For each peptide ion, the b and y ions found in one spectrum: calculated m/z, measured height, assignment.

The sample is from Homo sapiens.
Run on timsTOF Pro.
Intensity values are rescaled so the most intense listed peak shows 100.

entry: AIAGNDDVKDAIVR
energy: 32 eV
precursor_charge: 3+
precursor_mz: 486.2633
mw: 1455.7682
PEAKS
274.187: 82 (y2)
458.309: 29 (y4)
515.780: 54 (y9(2+))
572.801: 97 (y10(2+))
573.336: 82 (y5)
601.312: 100 (y11(2+))
636.831: 98 (y12(2+))
701.430: 67 (y6)
800.499: 62 (y7)
915.526: 42 (y8)
1030.553: 68 (y9)
END

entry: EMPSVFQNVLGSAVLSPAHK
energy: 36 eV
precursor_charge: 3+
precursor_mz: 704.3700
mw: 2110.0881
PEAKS
445.175: 78 (b4)
452.262: 72 (y4)
539.294: 73 (y5)
540.314: 59 (y11(2+))
652.378: 50 (y6)
751.446: 100 (y7)
822.483: 62 (y8)
877.483: 99 (y17(2+))
909.515: 28 (y9)
926.010: 73 (y18(2+))
966.537: 53 (y10)
1032.482: 29 (b9)
1079.621: 62 (y11)
END

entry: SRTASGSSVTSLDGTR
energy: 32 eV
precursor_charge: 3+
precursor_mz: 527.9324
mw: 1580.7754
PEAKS
252.132: 64 (b5(2+))
333.188: 85 (y3)
416.225: 39 (b4)
448.215: 50 (y4)
560.279: 73 (b6)
561.299: 62 (y5)
619.305: 6 (y13(2+))
647.311: 34 (b7)
648.331: 100 (y6)
704.339: 52 (b15(2+))
734.343: 41 (b8)
749.379: 53 (y7)
833.411: 39 (b9)
934.459: 7 (b10)
END

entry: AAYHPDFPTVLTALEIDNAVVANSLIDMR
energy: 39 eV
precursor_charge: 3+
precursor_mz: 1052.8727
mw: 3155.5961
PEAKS
421.186: 73 (y3)
443.204: 38 (b4)
534.270: 46 (y4)
606.806: 100 (b11(2+))
657.330: 57 (b12(2+))
734.387: 57 (y6)
749.390: 79 (b14(2+))
813.912: 41 (b15(2+))
830.422: 67 (y15(2+))
848.429: 59 (y7)
870.454: 73 (b16(2+))
919.467: 24 (y8)
927.967: 71 (b17(2+))
984.989: 59 (b18(2+))
1018.535: 90 (y9)
1020.507: 48 (b19(2+))
1070.042: 72 (b20(2+))
1099.521: 44 (b10)
1312.174: 43 (b25(2+))
END

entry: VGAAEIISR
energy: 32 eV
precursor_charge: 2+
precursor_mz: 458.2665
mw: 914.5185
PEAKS
375.235: 65 (y3)
488.319: 62 (y4)
617.362: 100 (y5)
688.399: 93 (y6)
759.436: 44 (y7)
816.457: 50 (y8)
END

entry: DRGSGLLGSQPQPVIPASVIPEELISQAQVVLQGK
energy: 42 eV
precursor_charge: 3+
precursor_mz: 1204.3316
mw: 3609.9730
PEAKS
445.277: 46 (y4)
544.345: 54 (y5)
586.294: 50 (b6)
771.472: 42 (y7)
819.957: 100 (y15(2+))
837.452: 66 (b17(2+))
842.509: 65 (y8)
970.568: 7 (y9)
971.490: 33 (b10)
987.044: 81 (b20(2+))
1053.594: 53 (y20(2+))
1057.600: 31 (y10)
END

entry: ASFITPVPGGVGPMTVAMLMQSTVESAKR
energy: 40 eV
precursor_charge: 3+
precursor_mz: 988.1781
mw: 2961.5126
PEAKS
419.229: 69 (b4)
503.270: 54 (y9(2+))
520.277: 76 (b5)
625.332: 70 (y11(2+))
716.398: 40 (b7)
726.371: 37 (y13(2+))
790.442: 53 (y7)
877.474: 94 (y8)
940.476: 71 (y17(2+))
1005.532: 39 (y9)
1026.562: 73 (b11)
1124.068: 100 (y22(2+))
1136.573: 66 (y10)
1222.129: 48 (y24(2+))
1249.657: 39 (y11)
END

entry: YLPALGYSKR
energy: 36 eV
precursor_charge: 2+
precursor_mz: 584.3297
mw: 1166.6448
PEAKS
277.155: 44 (b2)
374.207: 67 (b3)
390.246: 45 (y3)
445.245: 26 (b4)
553.309: 34 (y4)
610.331: 91 (y5)
723.415: 80 (y6)
794.452: 61 (y7)
891.505: 100 (y8)
END

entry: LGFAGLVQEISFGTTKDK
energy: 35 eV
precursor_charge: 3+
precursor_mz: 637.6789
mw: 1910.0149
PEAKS
262.140: 61 (y2)
389.218: 53 (b4)
390.235: 82 (y3)
446.240: 55 (b5)
491.282: 50 (y4)
559.324: 94 (b6)
563.293: 70 (y10(2+))
592.330: 46 (y5)
627.322: 72 (y11(2+))
649.352: 83 (y6)
658.392: 100 (b7)
676.856: 79 (y12(2+))
761.909: 74 (y14(2+))
786.451: 63 (b8)
796.420: 54 (y7)
797.428: 69 (y15(2+))
870.962: 81 (y16(2+))
883.452: 74 (y8)
899.473: 74 (y17(2+))
915.493: 22 (b9)
996.536: 57 (y9)
1125.579: 19 (y10)
1253.637: 20 (y11)
END

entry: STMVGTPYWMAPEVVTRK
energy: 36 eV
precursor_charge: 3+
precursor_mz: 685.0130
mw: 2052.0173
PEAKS
320.127: 40 (b3)
404.262: 44 (y3)
450.269: 75 (y8(2+))
503.330: 26 (y4)
602.398: 20 (y5)
608.829: 100 (y10(2+))
674.318: 23 (b7)
731.441: 57 (y6)
738.887: 53 (y12(2+))
789.411: 96 (y13(2+))
817.922: 66 (y14(2+))
828.494: 40 (y7)
837.381: 34 (b8)
867.456: 64 (y15(2+))
899.531: 50 (y8)
932.976: 55 (y16(2+))
1030.571: 75 (y9)
1216.651: 45 (y10)
END

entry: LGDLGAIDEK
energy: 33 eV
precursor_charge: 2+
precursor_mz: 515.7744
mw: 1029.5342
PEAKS
276.155: 73 (y2)
286.140: 27 (b3)
391.182: 100 (y3)
504.266: 51 (y4)
575.304: 54 (y5)
632.325: 67 (y6)
745.409: 37 (y7)
860.436: 56 (y8)
917.457: 73 (y9)
END

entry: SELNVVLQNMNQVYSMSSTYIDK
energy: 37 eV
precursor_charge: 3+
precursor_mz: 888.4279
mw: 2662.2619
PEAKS
330.166: 65 (b3)
444.209: 44 (b4)
543.277: 62 (b5)
597.771: 51 (y10(2+))
639.335: 89 (y5)
642.346: 43 (b6)
726.367: 74 (y6)
755.430: 27 (b7)
813.399: 33 (y7)
883.488: 44 (b8)
944.439: 40 (y8)
997.531: 56 (b9)
1011.469: 68 (y17(2+))
1031.471: 100 (y9)
1061.003: 70 (y18(2+))
1128.572: 88 (b10)
1194.535: 66 (y10)
1293.603: 34 (y11)
1370.673: 22 (b12)
END

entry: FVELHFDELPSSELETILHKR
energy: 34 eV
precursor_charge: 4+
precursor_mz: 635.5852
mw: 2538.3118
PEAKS
303.214: 37 (y2)
333.724: 38 (y5(2+))
384.248: 50 (y6(2+))
440.273: 33 (y3)
448.769: 55 (y7(2+))
505.311: 58 (y8(2+))
553.357: 39 (y4)
613.349: 12 (y10(2+))
626.330: 29 (b5)
656.865: 100 (y11(2+))
666.441: 39 (y5)
705.391: 72 (y12(2+))
767.489: 22 (y6)
773.398: 57 (b6)
888.425: 16 (b7)
896.531: 9 (y7)
957.502: 49 (y16(2+))
1009.615: 32 (y8)
1017.468: 71 (b8)
1138.658: 13 (y9)
END

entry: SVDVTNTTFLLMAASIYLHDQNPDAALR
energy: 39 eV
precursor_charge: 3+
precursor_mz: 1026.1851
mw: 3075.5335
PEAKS
401.203: 87 (b4)
616.294: 35 (b6)
717.341: 51 (b7)
806.908: 58 (y14(2+))
818.389: 55 (b8)
842.426: 100 (y15(2+))
877.945: 33 (y16(2+))
943.465: 37 (y17(2+))
1056.549: 42 (y19(2+))
1078.542: 37 (b10)
1180.607: 65 (y21(2+))
1288.152: 70 (y23(2+))
END